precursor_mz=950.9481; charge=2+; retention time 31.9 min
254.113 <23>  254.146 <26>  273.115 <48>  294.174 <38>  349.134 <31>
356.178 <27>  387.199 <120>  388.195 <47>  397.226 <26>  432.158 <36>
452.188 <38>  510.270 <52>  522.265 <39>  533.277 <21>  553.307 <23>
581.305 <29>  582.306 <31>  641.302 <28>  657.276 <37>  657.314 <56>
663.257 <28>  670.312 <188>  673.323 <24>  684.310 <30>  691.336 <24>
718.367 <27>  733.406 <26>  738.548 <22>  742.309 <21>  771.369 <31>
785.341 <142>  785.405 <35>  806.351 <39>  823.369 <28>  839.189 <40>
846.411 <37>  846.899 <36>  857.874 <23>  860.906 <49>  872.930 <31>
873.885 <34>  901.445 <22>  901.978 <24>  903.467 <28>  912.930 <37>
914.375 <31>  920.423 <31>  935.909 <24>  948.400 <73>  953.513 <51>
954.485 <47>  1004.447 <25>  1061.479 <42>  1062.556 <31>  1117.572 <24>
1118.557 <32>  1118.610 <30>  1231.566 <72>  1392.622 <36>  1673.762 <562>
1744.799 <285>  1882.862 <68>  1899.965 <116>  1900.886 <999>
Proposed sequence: GVAPGQAC(cam)VLYDPADPDR
Estimated confidence: very high
PTMs: carbamidomethylation on C8
Chemical formula: C81H125N23O28S
Theoretical neutral mass: 1899.8785 Da
Error: +1.6 ppm
Matched intensity: 61%
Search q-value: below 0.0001
Protein match: tRNA-specific 2-thiouridylase MnmA (mnmA, P58074)
Position in protein: 347-364
Protein's organism: Caulobacter vibrioides
Neutral mass: 1899.882 Da
Specificity: one end was not made by the enzyme
Assigned peaks:
254.113 <23>(n/a)  254.146 <26>(n/a)  273.115 <48>(y2-NH3)  294.174 <38>(n/a)  349.134 <31>(n/a)
356.178 <27>(n/a)  387.199 <120>(y3)  388.195 <47>(n/a)  397.226 <26>(n/a)  432.158 <36>(n/a)
452.188 <38>(n/a)  510.270 <52>(b6)  522.265 <39>(n/a)  533.277 <21>(n/a)  553.307 <23>(a7)
581.305 <29>(b7)  582.306 <31>(n/a)  641.302 <28>(n/a)  657.276 <37>(n/a)  657.314 <56>(n/a)
663.257 <28>(n/a)  670.312 <188>(y6)  673.323 <24>(n/a)  684.310 <30>(n/a)  691.336 <24>(n/a)
718.367 <27>(n/a)  733.406 <26>(n/a)  738.548 <22>(n/a)  742.309 <21>(n/a)  771.369 <31>(n/a)
785.341 <142>(y7)  785.405 <35>(n/a)  806.351 <39>(n/a)  823.369 <28>(b9-NH3)  839.189 <40>(n/a)
846.411 <37>(n/a)  846.899 <36>(n/a)  857.874 <23>(n/a)  860.906 <49>(n/a)  872.930 <31>(n/a)
873.885 <34>(n/a)  901.445 <22>(n/a)  901.978 <24>(n/a)  903.467 <28>(n/a)  912.930 <37>(n/a)
914.375 <31>(n/a)  920.423 <31>(n/a)  935.909 <24>(n/a)  948.400 <73>(y8)  953.513 <51>(n/a)
954.485 <47>(n/a)  1004.447 <25>(n/a)  1061.479 <42>(y9)  1062.556 <31>(n/a)  1117.572 <24>(n/a)
1118.557 <32>(n/a)  1118.610 <30>(n/a)  1231.566 <72>(b12)  1392.622 <36>(n/a)  1673.762 <562>(y15)
1744.799 <285>(y16)  1882.862 <68>(n/a)  1899.965 <116>(n/a)  1900.886 <999>(prec)

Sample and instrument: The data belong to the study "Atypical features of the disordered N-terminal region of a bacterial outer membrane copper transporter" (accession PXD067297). The biological source of the sample is Caulobacter vibrioides NA1000. Recorded for this sample: strain: NA1000; medium: PYE. The protease here was trypsin. Acquisition instrument: timsTOF Pro.